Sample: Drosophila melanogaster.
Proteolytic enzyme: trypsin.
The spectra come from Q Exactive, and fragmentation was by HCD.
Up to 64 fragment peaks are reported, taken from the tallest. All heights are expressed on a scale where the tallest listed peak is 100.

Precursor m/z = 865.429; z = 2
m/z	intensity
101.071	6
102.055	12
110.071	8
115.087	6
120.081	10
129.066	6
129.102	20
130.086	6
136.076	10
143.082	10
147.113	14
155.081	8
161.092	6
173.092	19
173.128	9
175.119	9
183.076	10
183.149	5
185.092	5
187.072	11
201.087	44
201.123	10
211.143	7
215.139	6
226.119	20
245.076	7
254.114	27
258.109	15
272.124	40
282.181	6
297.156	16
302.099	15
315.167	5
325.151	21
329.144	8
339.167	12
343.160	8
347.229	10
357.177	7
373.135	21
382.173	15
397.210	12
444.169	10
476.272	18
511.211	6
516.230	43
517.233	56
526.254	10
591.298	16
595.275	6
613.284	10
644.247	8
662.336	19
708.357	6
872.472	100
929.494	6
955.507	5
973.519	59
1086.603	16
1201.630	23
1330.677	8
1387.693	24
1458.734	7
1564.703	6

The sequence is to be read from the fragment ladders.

A neutral mass of 1728.843 Da follows from the precursor at m/z 865.429 with charge 2+.

Reading from the C-terminal end, the y series starts at water plus a proton (19.018):
y1 147.113: +128.095 = K
y3 347.229: +200.116 = possibly L/I + S, or T + V (order not shown)
y4 476.272: +129.043 = E
y5 591.298: +115.026 = D
y6 662.336: +71.038 = A
y8 872.472: +210.136 = possibly L/I + P (order not shown)
y9 973.519: +101.047 = T
y10 1086.603: +113.084 = L/I
y11 1201.630: +115.027 = D
y12 1330.677: +129.047 = E
y13 1387.693: +57.016 = G
y14 1458.734: +71.041 = A
MH+ minus the last y ion: 271.12 = possibly D + R (order not shown)

Reading the b ions from the N-terminus, with a proton (1.007) as the start:
b2 201.087: +200.080 = possibly A + E, or C + P (order not shown)
b3 272.124: +71.037 = A
b4 343.160: +71.036 = A
b? 644.247: +301.087 = possibly D + W (order not shown)

What the steps support is <gap 200.080>AAGEDLT<gap 210.136>ADE<gap 200.116>K; they leave the rest open. Mass does not tell L from I, so L stands for either.

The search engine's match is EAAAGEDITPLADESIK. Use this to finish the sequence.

- EA: calculated 200.080, observed 200.080
- PL: calculated 210.137, observed 210.136
- SI: calculated 200.116, observed 200.116
Calculated mass 1728.842 Da; observed 1728.843 Da.

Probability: 0.99
Fragment matches: [(147.113, "y_1"), (347.229, "y_3"), (476.272, "y_4"), (591.298, "y_5"), (662.336, "y_6"), (872.472, "y_8"), (973.519, "y_9"), (1086.603, "y_10"), (1201.630, "y_11"), (1330.677, "y_12"), (1387.693, "y_13"), (1458.734, "y_14"), (201.087, "b_2"), (272.124, "b_3"), (343.160, "b_4"), (644.247, "b_7"), (129.102, "y_1-H2O"), (130.086, "y_1-NH3"), (955.507, "y_9-H2O"), (183.076, "b_2-H2O"), (254.114, "b_3-H2O"), (325.151, "b_4-H2O"), (382.173, "b_5-H2O"), (511.211, "b_6-H2O"), (102.055, "a_1"), (173.092, "a_2"), (315.167, "a_4"), (101.071, "AG-CO internal"), (115.087, "AA-CO internal"), (129.066, "AG internal"), (143.082, "AA internal"), (173.128, "SI-CO internal"), (183.149, "PL-CO internal"), (187.072, "GE internal"), (201.123, "SI internal"), (211.143, "PL internal"), (215.139, "IT internal"), (245.076, "ED internal"), (258.109, "AGE internal"), (282.181, "PLA internal"), (302.099, "GED internal"), (329.144, "AAGE internal"), (373.135, "AGED internal"), (397.210, "PLAD internal"), (526.254, "PLADE internal"), (613.284, "PLADES internal")]